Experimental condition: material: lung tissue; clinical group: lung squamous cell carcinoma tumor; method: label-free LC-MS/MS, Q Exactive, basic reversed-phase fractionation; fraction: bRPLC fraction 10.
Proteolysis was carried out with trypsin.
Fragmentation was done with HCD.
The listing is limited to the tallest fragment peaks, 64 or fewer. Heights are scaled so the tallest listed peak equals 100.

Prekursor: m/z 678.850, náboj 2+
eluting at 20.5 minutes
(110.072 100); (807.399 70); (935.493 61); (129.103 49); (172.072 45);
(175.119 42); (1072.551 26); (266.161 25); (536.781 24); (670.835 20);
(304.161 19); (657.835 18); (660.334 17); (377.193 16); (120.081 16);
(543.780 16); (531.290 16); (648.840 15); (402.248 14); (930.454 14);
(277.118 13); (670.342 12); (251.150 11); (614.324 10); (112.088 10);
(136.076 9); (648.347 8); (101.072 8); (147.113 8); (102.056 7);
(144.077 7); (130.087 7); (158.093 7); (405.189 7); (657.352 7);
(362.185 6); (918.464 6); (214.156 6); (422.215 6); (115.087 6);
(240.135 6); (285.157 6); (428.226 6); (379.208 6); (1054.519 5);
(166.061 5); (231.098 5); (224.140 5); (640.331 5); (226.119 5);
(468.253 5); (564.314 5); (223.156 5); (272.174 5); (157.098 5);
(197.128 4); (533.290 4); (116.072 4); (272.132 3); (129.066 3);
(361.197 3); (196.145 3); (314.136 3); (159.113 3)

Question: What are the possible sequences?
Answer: [+43.0058]-QIHKFEELNR - 0.90

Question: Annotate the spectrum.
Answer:
Imm-Q: 101.072
Imm-E: 102.056
Imm-H: 110.072
Imm-R-17: 112.088
Imm-F: 120.081
a1: 144.077
y1-17: 158.093
b1: 172.072
y1: 175.119
int IH-28: 223.156
int IH: 251.150
int HK: 266.161
y2-17: 272.132
int FE: 277.118
b2: 285.157
y3: 402.248
b3-17: 405.189
b3: 422.215
y7^2: 468.253
y4: 531.290
b4-17: 533.290
y8^2: 536.781
y5: 660.334
precursor-17^2: 670.342
y6: 807.399
y7-17: 918.464
y7: 935.493
y8: 1072.551